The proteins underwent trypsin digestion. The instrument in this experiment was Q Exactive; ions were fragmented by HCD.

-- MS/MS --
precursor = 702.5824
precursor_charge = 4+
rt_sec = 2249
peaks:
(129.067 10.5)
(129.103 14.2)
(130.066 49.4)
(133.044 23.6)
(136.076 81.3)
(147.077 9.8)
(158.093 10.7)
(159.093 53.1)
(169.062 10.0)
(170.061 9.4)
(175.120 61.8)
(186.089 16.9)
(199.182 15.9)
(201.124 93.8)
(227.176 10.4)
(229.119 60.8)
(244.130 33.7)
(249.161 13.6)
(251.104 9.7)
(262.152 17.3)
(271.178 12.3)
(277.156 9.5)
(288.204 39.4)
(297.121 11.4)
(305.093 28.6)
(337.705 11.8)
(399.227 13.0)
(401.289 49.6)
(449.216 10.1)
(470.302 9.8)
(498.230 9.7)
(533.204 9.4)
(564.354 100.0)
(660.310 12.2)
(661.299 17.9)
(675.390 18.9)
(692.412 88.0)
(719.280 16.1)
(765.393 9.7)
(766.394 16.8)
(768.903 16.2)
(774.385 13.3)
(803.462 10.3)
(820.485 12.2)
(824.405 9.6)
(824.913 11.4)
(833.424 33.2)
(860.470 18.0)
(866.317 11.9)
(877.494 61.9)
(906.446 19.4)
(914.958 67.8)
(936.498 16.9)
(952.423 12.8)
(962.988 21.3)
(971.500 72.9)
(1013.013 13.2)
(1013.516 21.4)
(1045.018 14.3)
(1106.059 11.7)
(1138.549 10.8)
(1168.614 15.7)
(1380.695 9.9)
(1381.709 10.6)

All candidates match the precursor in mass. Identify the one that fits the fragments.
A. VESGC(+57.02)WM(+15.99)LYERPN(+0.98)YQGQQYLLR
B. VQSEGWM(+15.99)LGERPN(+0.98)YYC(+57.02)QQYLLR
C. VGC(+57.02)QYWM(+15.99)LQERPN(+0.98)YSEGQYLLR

Option A. Looking at matched b and y ions, we get 17 for A, 5 for B and 5 for C.

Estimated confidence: probable
Marked peaks:
- immonium C(cam), 133.04
- immonium Y, 136.08
- y1-NH3, 158.09
- immonium W, 159.09
- y1, 175.12
- QG internal, 186.09
- LL-CO internal, 199.18
- a2, 201.12
- LL internal, 227.18
- b2, 229.12
- LY-CO internal, 249.16
- y2-NH3, 271.18
- LY internal, 277.16
- y2, 288.20
- SGC(+57.02) internal, 305.09
- y3, 401.29
- YER internal, 449.22
- ERPN(+0.98) internal, 498.23
- b5, 533.20
- y4, 564.35
- y5-NH3, 675.39
- y5, 692.41
- b6, 719.28
- y12++, 768.90
- y13-NH3++, 824.91
- y13++, 833.42
- y7-NH3, 860.47
- b7, 866.32
- y7, 877.49
- y14-NH3++, 906.45
- y14++, 914.96
- y15-NH3++, 962.99
- y15++, 971.50
- y16-CH4SO++, 1013.01
- y16-CH4SO++ 13C, 1013.52
- y16++, 1045.02
- y9, 1168.61
- y11, 1380.70
- y11 13C, 1381.71